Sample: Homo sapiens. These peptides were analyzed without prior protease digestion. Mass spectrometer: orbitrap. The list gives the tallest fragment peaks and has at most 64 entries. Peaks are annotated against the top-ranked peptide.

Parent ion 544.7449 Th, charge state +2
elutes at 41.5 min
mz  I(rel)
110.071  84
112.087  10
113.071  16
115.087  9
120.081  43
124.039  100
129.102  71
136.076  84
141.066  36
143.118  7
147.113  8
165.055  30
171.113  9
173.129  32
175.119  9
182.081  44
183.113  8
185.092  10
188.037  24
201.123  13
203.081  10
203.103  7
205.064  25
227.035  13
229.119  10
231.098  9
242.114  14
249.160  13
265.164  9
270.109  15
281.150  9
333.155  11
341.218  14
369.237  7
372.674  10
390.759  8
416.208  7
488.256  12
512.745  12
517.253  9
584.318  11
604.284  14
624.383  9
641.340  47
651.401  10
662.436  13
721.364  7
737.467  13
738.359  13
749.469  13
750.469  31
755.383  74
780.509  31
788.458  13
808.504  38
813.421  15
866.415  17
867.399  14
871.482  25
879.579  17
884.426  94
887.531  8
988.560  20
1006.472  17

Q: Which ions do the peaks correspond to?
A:
  182.081 y1
  281.150 y2
  584.318 y4
  641.340 y5
  755.383 y6
  884.426 y7
  205.064 b2
  738.359 y6-NH3
  866.415 y7-H2O
  867.399 y7-NH3
  141.066 b2-CH4SO
  270.109 b3-CH4SO
  512.745 p-CH4SO^2+
  112.087 R-NH3 immonium
  120.081 F immonium
  136.076 Y immonium

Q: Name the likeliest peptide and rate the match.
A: GM[+15.9949]ENGFRVY, very high, 99%

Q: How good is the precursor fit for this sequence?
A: The calculated value is m/z 544.7451, and the resulting error is -0.4 ppm.